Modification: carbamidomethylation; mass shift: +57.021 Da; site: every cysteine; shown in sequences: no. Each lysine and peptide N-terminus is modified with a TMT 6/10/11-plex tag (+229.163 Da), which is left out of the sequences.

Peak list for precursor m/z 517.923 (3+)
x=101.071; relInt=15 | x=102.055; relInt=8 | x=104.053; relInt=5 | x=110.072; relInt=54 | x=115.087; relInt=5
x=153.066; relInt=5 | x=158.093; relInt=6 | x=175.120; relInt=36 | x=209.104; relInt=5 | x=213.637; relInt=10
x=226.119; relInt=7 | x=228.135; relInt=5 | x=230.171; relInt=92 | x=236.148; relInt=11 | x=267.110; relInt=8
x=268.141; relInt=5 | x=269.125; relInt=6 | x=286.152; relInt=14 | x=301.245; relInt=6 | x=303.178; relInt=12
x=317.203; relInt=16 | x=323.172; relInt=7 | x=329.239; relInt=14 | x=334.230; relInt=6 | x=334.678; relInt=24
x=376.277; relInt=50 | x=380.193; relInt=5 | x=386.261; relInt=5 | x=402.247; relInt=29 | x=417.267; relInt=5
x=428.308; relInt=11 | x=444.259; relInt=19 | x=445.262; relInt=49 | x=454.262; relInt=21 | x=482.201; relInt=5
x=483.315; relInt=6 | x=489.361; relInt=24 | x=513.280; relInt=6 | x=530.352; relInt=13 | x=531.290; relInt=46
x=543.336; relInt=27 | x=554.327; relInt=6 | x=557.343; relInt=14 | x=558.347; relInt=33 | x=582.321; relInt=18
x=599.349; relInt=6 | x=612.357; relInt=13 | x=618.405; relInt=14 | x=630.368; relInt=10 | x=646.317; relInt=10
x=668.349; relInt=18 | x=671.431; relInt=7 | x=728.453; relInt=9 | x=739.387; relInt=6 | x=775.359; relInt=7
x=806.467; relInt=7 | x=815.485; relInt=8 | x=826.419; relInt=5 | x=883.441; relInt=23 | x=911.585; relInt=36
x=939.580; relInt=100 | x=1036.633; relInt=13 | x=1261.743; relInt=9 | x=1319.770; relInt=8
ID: VVDSM[Oxidation]EDEVQR (confidence 99%)
Modified residues: oxidation on M5 | Molecular formula: C60[13C]4H107N16[15N]O25S | Monoisotopic mass: 1550.7449 Da | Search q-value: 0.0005 | From protein: Phenylalanine--tRNA ligase alpha subunit (FARSA, Q9Y285) | Protein's organism: Homo sapiens | Precursor neutral mass: 1550.747 Da
Fragment ions: intact tag at 230.171 | y4 at 531.290 | y1 at 175.120 | y3 at 402.247 | b3 at 543.336 | immonium Q at 101.071 | y2-NH3 at 286.152 | b1 at 329.239 | b4-H2O at 612.357 | y2 at 303.178 | b2 at 428.308 | y5 at 646.317 | b4 at 630.368 | immonium E at 102.055 | y6 at 775.359 | y4-H2O at 513.280 | y1-NH3 at 158.093 | a1 at 301.245 | immonium M at 104.053

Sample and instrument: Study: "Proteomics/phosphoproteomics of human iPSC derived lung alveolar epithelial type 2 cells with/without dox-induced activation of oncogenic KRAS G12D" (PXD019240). Organism: Homo sapiens. Sample details: strain: iPSC line with NKX2-1 GFP and SFTPC tdTomato reporters; material: iPSC-derived alveolar epithelial type 2 cells; genotype: doxycycline-inducible KRAS G12D in AAVS1; extract: whole proteome; tmt mix: doxycycline vs vehicle. Proteins were digested with trypsin. Measured on Q Exactive HF-X. Peaks come from MaxQuant's processed lists, in which most multiply charged fragments are given as 1+.